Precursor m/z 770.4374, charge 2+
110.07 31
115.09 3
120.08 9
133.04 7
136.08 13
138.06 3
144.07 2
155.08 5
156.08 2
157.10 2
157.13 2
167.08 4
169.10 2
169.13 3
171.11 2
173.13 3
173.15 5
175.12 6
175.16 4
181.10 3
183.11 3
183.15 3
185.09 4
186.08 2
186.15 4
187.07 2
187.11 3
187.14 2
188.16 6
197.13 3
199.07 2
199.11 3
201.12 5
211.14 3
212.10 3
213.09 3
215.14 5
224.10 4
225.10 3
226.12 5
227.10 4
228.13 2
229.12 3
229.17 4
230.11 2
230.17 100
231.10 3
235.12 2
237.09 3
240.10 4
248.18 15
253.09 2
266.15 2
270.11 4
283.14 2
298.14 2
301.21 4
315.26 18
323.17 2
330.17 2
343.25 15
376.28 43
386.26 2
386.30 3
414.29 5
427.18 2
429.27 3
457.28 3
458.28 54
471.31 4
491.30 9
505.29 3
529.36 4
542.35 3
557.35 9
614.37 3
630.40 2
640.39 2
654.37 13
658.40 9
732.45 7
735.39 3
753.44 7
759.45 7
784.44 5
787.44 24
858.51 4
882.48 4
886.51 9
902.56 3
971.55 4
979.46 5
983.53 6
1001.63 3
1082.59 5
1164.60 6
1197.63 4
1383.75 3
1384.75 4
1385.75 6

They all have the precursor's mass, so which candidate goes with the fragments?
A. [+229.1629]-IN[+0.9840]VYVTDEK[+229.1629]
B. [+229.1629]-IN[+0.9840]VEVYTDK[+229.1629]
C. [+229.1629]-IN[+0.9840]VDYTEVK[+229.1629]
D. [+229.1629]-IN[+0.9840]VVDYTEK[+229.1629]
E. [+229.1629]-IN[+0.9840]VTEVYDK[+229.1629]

Answer: E
Looking at matched b and y ions, we get 8 for A, 9 for B, 8 for C, 8 for D and 15 for E.

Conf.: 99%
Labelled peaks: 136.08 Imm-Y | 230.17 tag ion | 315.26 a1 | 330.17 int. VTE | 343.25 b1 | 376.28 y1 | 458.28 b2 | 491.30 y2 | 529.36 a3 | 557.35 b3 | 630.40 a4 | 640.39 b4-H2O | 654.37 y3 | 658.40 b4 | 753.44 y4 | 759.45 a5 | 787.44 b5 | 858.51 a6 | 882.48 y5 | 886.51 b6 | 983.53 y6 | 1082.59 y7 | 1164.60 b8 | 1197.63 y8